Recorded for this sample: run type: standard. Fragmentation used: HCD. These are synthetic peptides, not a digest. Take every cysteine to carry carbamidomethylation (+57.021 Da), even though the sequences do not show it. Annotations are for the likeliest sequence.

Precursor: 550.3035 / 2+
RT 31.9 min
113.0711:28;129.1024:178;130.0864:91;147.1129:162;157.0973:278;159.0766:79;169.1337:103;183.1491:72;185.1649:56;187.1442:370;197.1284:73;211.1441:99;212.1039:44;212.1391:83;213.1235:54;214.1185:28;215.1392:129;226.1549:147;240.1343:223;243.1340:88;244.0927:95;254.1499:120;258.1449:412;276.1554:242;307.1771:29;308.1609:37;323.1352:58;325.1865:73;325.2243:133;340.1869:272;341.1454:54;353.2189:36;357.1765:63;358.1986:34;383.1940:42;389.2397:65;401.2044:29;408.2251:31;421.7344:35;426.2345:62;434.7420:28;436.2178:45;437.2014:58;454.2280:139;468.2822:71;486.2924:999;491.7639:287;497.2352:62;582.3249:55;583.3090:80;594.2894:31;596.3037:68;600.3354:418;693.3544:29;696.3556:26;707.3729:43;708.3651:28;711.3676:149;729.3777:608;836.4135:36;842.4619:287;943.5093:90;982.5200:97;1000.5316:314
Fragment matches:
| m/z | ion |
|---|---|
| 147.1129 | y1 |
| 276.1554 | y2 |
| 389.2397 | y3 |
| 486.2924 | y4 |
| 600.3354 | y5 |
| 729.3777 | y6 |
| 842.4619 | y7 |
| 421.7344 | y7++ |
| 943.5093 | y8 |
| 1000.5316 | y9 |
| 157.0973 | b2 |
| 258.1449 | b3 |
| 711.3676 | b7 |
| 130.0864 | y1-NH3 |
| 468.2822 | y4-H2O |
| 582.3249 | y5-H2O |
| 583.3090 | y5-NH3 |
| 982.5200 | y9-H2O |
| 491.7639 | y9-H2O++ |
| 240.1343 | b3-H2O |
| 353.2189 | b4-H2O |
| 596.3037 | b6-H2O |
| 693.3544 | b7-H2O |
| 129.1024 | a2 |
| 159.0766 | int. GT |
| 183.1491 | int. PL-CO |
| 187.1442 | int. TL-CO |
| 197.1284 | int. TL-H2O |
| 211.1441 | int. PL |
| 212.1039 | int. NP |
| 215.1392 | int. TL |
| 243.1340 | int. LE |
| 244.0927 | int. EN |
| 323.1352 | int. ENP-H2O |
| 325.1865 | int. NPL |
| 340.1869 | int. PLE |
| 341.1454 | int. ENP |
| 357.1765 | int. LEN |
| 401.2044 | int. GTLE |
| 454.2280 | int. LENP |
Proposed peptides:
- VGTLENPLEK (confidence 0.99)
Formula: C48H82N12O17 | Theoretical neutral mass: 1098.5921 Da | Precursor mass error: +0.3 ppm | Bonds covered: 9 of 9 | Measured neutral mass: 1098.592 Da